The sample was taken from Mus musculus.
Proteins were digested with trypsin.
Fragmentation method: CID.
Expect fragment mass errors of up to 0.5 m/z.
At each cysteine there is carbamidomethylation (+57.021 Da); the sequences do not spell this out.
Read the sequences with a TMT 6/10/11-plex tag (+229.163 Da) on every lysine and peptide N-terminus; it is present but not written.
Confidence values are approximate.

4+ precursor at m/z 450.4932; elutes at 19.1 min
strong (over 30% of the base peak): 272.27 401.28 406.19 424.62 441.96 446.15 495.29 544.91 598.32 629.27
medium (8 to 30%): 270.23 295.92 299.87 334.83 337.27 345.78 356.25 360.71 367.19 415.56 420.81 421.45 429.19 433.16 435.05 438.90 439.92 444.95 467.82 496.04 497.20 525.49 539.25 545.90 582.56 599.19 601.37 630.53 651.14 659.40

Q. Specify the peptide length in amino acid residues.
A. 14 residues in total.

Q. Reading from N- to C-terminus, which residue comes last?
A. The residue is arginine (R).

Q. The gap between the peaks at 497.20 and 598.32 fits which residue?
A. The residue mass of threonine (T) is 101.05, which matches the gap of 101.12.

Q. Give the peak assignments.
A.
y(4) 497.20
y(5) 598.32
b(1) 367.19
b(6)++ 438.90
b(7)++ 495.29
b(8)++ 544.91
b(9)++ 601.37
b(9)+++ 401.28
y(7)++ or b(2)-H2O 406.19
precursor-H2O++++ 446.15
y(5) iso1 599.19

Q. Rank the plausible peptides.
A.
- HGHEGEIVITGQHR (very strong, 99%)

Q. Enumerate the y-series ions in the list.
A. y4 and y5.

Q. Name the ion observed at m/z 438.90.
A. The m/z 438.90 peak is b(6)++, meaning the first 6 residues (HGHEGE), charge 2+.